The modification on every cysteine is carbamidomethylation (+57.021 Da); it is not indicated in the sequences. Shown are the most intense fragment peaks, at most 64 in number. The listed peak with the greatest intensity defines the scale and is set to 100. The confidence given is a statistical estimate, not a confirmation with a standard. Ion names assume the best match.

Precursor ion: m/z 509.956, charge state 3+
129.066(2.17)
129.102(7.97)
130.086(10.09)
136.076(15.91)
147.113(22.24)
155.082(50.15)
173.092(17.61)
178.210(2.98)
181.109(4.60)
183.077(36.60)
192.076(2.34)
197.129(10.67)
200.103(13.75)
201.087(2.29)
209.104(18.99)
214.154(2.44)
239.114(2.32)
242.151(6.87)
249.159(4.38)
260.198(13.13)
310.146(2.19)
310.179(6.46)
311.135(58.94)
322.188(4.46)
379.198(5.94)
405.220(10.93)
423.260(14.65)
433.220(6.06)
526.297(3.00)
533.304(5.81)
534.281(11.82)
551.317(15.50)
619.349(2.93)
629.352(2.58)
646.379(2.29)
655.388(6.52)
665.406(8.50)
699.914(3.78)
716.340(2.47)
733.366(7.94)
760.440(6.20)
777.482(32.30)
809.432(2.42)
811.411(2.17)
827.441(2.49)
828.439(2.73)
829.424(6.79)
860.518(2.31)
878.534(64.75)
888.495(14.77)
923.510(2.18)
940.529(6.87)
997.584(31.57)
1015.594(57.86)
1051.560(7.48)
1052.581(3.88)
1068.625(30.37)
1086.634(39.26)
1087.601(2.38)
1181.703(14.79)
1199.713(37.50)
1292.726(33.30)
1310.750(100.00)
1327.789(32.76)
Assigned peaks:
147.11: y1 +K
260.20: y2 +I
423.26: y3 +Y
551.32: y4 +Q
777.48: y6 +LL
878.53: y7 +T
1015.59: y8 +H
1086.63: y9 +A
1199.71: y10 +L
1327.79: y11 +Q
699.91: y12++ +A
201.09: b2 +EA
129.10: y1-H2O
130.09: y1-NH3
533.30: y4-H2O
860.52: y7-H2O
997.58: y8-H2O
1068.63: y9-H2O
1181.70: y10-H2O
1310.75: y11-NH3
655.39: y11-H2O++
183.08: b2-H2O
311.14: b3-H2O
733.37: b7-H2O
1087.60: b10-H2O
173.09: a2
181.11: int(AH-CO)
200.10: int(AQ)
209.10: int(AH)
214.15: int(QL-CO)
239.11: int(HT)
242.15: int(QL)
322.19: int(LAH)
136.08: immonium Y
Proposed peptide: EAQLAHTLLQYIK [99%]
Theoretical neutral mass: 1526.8457 Da
Bonds covered: 11 of 12
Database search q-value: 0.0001
Observed mass: 1526.846 Da
Residues whose order the peaks leave open: none

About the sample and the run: The study covers Spodoptera frugiperda and Trichoplusia ni. Sample conditions: strain: High Five; material: cells; extract: tryptic peptides, high pH reversed-phase prefractionated; method: MaxQuant Andromeda peak list, HCD FTMS. Protein cleavage by trypsin. Peaks come from MaxQuant's processed lists, in which most multiply charged fragments are given as 1+.